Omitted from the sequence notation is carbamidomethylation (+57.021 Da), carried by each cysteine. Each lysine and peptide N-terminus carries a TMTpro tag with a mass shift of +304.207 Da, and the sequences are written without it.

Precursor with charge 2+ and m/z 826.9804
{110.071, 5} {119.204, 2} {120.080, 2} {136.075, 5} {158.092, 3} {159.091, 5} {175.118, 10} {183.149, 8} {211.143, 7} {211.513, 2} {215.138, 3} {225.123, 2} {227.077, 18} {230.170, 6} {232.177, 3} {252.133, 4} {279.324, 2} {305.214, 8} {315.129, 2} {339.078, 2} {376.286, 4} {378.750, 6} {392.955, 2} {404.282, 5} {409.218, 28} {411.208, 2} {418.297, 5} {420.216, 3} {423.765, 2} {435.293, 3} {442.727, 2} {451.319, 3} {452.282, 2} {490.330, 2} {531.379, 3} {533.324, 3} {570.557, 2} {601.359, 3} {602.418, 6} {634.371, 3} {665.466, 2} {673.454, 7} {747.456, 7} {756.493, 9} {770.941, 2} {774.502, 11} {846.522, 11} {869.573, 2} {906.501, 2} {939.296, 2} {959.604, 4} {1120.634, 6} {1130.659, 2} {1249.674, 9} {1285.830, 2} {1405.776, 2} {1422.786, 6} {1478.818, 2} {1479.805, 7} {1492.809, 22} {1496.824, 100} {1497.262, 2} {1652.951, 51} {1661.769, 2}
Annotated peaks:
* 175.118 = y1 +R
* 409.218 = y3 +FS
* 906.501 = y8
* 1120.634 = y10 +TL
* 1249.674 = y11 +E
* 404.282 = b1 +V
* 533.324 = b2 +E
* 634.371 = b3 +T
* 747.456 = b4 +L
* 846.522 = b5 +V
* 959.604 = b6 +L
* 158.092 = y1-NH3
* 376.286 = a1
* 1652.951 = p
* 120.080 = Imm-F
* 305.214 = whole tag
Proposed peptide: VETLVLVADFSR (99%)
Modifications: only the fixed ones
Molecular formula: C69[13C]7H126N16[15N]2O22
Bonds covered: 8 of 11
Taxon: Rattus norvegicus

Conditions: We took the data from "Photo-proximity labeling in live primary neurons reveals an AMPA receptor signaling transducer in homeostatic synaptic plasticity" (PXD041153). Source organism: Rattus norvegicus. Sample conditions: material: primary neurons. Peptides were generated by digestion with trypsin. Instrument of acquisition: Orbitrap Exploris 480. Processing: isotope clusters collapsed and converted to charge 1; other peaks left as measured.